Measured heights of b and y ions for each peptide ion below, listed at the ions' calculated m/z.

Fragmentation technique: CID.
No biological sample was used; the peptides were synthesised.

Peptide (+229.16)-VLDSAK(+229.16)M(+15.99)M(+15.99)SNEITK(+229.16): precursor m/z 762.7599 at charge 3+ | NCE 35
557.35   1000 (b3) / 833.49   1000 (y5) / 865.47   750 (y11^2) / 979.52   250 (y13^2)

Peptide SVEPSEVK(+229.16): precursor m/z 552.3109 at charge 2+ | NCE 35
187.11   80 (b2) / 316.15   180 (b3) / 346.21   10 (y4^2) / 376.28   250 (y1) / 394.74   1000 (y5^2) / 413.20   20 (b4) / 459.26   390 (y6^2) / 475.34   200 (y2) / 500.24   30 (b5) / 508.79   30 (y7^2)
604.39   30 (y3) / 629.28   120 (b6) / 691.42   20 (y4) / 728.35   120 (b7) / 788.47   520 (y5) / 917.51   40 (y6)

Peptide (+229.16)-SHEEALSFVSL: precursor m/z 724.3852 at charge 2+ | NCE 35
318.20   26 (y3) / 392.20   78 (b5^2) / 448.74   156 (b6^2) / 465.27   13 (y4) / 492.25   156 (b7^2) / 552.30   65 (y5) / 566.29   273 (y10^2) / 583.30   13 (b3) / 615.32   1000 (b9^2) / 658.84   597 (b10^2)
665.39   13 (y6) / 712.35   26 (b4) / 783.38   52 (b5) / 896.47   182 (b6) / 983.50   78 (b7) / 1130.57   65 (b8) / 1131.57   39 (y10) / 1229.64   26 (b9)

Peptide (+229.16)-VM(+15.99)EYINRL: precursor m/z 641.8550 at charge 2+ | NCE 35
288.20   27 (y2) / 329.24   378 (b1) / 402.25   81 (y3) / 476.27   108 (b2) / 477.74   27 (y7^2) / 515.33   108 (y4) / 576.31   1000 (b7^2) / 605.32   622 (b3) / 678.39   919 (y5) / 768.38   297 (b4)
807.44   135 (y6) / 881.46   459 (b5) / 954.47   406 (y7) / 995.51   189 (b6)

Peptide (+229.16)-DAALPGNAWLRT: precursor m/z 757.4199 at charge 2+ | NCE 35
345.20   230 (b1) / 389.25   30 (y3) / 416.23   190 (b2) / 487.27   600 (b3) / 575.33   30 (y4) / 600.36   770 (b4) / 646.37   120 (y5) / 697.89   480 (b11^2) / 817.43   40 (y7) / 868.47   60 (b7)
914.48   1000 (y8) / 939.51   180 (b8) / 1027.57   200 (y9) / 1098.61   160 (y10) / 1125.59   60 (b9) / 1169.64   240 (y11) / 1238.67   40 (b10)

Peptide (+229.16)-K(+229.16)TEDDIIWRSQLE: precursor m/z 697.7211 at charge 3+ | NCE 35
261.14   20 (y2) / 294.22   20 (b1^2) / 344.74   20 (b2^2) / 409.26   80 (b3^2) / 409.71   30 (y6^2) / 466.25   40 (y7^2) / 466.78   660 (b4^2) / 476.24   60 (y4) / 524.29   1000 (b5^2) / 580.83   300 (b6^2)
587.43   20 (b1) / 632.34   70 (y5) / 637.37   460 (b7^2) / 730.41   100 (b8^2) / 808.46   30 (b9^2) / 818.42   190 (y6) / 851.98   30 (b10^2) / 916.01   150 (b11^2) / 931.50   210 (y7) / 932.55   110 (b4)
972.55   30 (b12^2) / 1044.58   350 (y8) / 1047.57   30 (b5) / 1159.61   210 (y9) / 1160.66   170 (b6) / 1273.74   20 (b7) / 1274.64   50 (y10) / 1504.73   20 (y12)

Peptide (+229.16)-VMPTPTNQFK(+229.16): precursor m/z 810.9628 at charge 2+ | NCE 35
329.24   450 (b1) / 376.28   120 (y1) / 433.75   10 (y5^2) / 460.28   530 (b2) / 482.28   60 (y6^2) / 523.34   140 (y2) / 532.80   20 (y7^2) / 557.33   20 (b3) / 581.33   20 (y8^2) / 646.85   140 (y9^2)
651.40   60 (y3) / 658.38   220 (b4) / 765.45   70 (y4) / 856.48   30 (b6) / 866.49   30 (y5) / 963.55   470 (y6) / 970.52   40 (b7) / 1064.59   70 (y7) / 1098.58   70 (b8) / 1161.65   1000 (y8)
1245.65   50 (b9) / 1292.69   350 (y9)

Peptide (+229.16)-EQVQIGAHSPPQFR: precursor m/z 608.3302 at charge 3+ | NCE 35
225.63   40 (y3^2) / 322.19   20 (y2) / 359.21   30 (b1) / 434.72   200 (y7^2) / 470.24   20 (y8^2) / 487.27   110 (b2) / 498.75   60 (y9^2) / 547.30   470 (y4) / 586.34   110 (b3) / 590.32   1000 (b9^2)
638.85   30 (b10^2) / 644.35   890 (y5) / 714.40   230 (b4) / 731.38   550 (y6) / 732.89   240 (y13^2) / 751.40   60 (b12^2) / 824.94   110 (b13^2) / 827.48   100 (b5) / 868.44   150 (y7) / 884.50   90 (b6)
939.48   30 (y8) / 955.54   350 (b7) / 996.50   70 (y9) / 1109.59   20 (y10) / 1179.63   10 (b9)

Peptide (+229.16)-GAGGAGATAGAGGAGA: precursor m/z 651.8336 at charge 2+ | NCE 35
218.11   23 (y3) / 275.14   23 (y4) / 332.16   45 (y5) / 415.25   114 (b3) / 460.22   136 (y7) / 472.27   68 (b4) / 543.31   1000 (b5) / 600.33   114 (b6) / 632.30   68 (y9) / 671.37   68 (b7)
760.36   23 (y11) / 843.45   227 (b9) / 900.47   23 (b10) / 971.51   91 (b11) / 1028.53   91 (b12) / 1085.55   91 (b13) / 1156.59   23 (b14)

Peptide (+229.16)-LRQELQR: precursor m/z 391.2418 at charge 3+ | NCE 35
175.12   240 (y1) / 250.18   290 (b2^2) / 303.18   200 (y2) / 314.21   120 (b3^2) / 337.19   10 (y5^2) / 343.25   130 (b1) / 378.73   580 (b4^2) / 415.24   50 (y6^2) / 416.26   320 (y3) / 435.27   320 (b5^2)
499.36   1000 (b2) / 545.30   140 (y4) / 673.36   100 (y5) / 869.54   20 (b5)